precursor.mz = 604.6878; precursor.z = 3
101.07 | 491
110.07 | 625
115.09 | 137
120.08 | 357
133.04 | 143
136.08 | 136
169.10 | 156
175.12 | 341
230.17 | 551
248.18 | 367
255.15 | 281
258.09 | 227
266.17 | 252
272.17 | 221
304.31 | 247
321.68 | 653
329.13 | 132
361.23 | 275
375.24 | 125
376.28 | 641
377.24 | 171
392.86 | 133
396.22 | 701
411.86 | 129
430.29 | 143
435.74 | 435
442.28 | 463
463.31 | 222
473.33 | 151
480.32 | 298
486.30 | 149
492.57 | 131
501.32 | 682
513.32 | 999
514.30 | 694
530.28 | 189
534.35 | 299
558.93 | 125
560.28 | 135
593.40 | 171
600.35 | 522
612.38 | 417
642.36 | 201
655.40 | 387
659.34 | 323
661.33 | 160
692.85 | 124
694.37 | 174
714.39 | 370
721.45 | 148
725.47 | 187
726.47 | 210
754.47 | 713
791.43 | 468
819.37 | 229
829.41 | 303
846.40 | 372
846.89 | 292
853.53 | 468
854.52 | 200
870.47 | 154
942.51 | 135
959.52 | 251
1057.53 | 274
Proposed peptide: (tmt)-TVAPGVVPAPC(cam)ASK(tmt), 0.99
Mods: a TMT 6/10/11-plex tag on the N-terminus, carbamidomethylation on C11 and a TMT 6/10/11-plex tag on K14; Backbone bonds with an ion: 10 of 13; Order not shown by the fragments: T1-V2, P4-G5, P8-A9
Fragment assignments: 376.28 y1, 463.31 y2, 534.35 y3, 694.37 y4, 791.43 y5, 396.22 y5++, 959.52 y7, 430.29 b2, 501.32 b3, 655.40 b5, 754.47 b6, 853.53 b7, 473.33 a3, 329.13 internal-APC(cam), 133.04 C(cam) immonium, 230.17 whole tag
Probably co-isolated: (tmt)-FHQLDIDNPQSIR/3 at m/z 604.66, with 175.12 y1, 375.24 y3, 600.35 y5, 714.39 y6, 829.41 y7, 870.47 b5, 1057.53 y9

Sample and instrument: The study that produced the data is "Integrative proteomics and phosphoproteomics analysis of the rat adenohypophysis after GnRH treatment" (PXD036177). Biological source: Rattus norvegicus. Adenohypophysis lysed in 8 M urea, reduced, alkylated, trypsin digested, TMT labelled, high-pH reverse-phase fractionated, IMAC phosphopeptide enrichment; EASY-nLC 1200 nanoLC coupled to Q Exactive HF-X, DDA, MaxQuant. Sample conditions: material: adenohypophysis; multiplexed conditions: negative control and GnRH (gonadorelin) treated. Proteolysis: trypsin. Dissociation method: HCD.